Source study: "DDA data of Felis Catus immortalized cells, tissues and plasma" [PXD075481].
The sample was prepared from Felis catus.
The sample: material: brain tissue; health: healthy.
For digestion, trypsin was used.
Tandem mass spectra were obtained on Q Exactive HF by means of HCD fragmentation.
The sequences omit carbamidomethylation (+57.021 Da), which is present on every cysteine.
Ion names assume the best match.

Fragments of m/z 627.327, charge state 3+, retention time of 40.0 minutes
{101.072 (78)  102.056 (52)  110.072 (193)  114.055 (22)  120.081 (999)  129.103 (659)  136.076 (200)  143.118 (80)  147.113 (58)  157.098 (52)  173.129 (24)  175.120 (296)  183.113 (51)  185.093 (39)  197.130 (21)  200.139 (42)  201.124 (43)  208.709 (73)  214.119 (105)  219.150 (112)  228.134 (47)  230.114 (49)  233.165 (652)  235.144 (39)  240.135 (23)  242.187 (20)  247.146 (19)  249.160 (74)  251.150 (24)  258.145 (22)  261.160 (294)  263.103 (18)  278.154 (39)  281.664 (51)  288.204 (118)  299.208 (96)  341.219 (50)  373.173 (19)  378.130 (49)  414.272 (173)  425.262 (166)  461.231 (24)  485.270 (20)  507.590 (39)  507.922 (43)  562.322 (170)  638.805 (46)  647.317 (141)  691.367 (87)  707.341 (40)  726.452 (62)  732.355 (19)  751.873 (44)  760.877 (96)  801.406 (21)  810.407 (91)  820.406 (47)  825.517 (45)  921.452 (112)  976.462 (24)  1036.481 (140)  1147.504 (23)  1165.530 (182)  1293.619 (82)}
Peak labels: y1 +R 175.12; y2 +L 288.20; y3 +H 425.26; y4 +H 562.32; y4^2 281.66; y5 +E 691.37; y6 +E 820.41; y7 +T 921.45; y7^2 461.23; y8 +D 1036.48; y9 +E 1165.53; y10 +K 1293.62; y10^2 647.32; y13^2 +GGI 760.88; y13^3 507.59; y14^2 +V 810.41; b2 +IF 261.16; y9-H2O 1147.50; y10-NH3^2 638.81; y13-H2O^2 751.87; y14-H2O^2 801.41; a2 233.17; internal VG-CO 129.10; internal VG 157.10; internal VGG 214.12; internal FV-CO 219.15; internal GGI 228.13; internal KE-H2O 240.14; internal IK 242.19; internal FV 247.15; internal HL 251.15; internal KE 258.15; internal GIK 299.21; internal KED 373.17; immonium E 102.06; immonium H 110.07; immonium F 120.08; y13^3 M+1 507.92
Shortlist:
1. IFVGGIKEDTEEHHLR - more likely than not, 65%
2. LFVGGIKEDTEEHHLR - less likely, 30%
Neutral mass: 1878.959 Da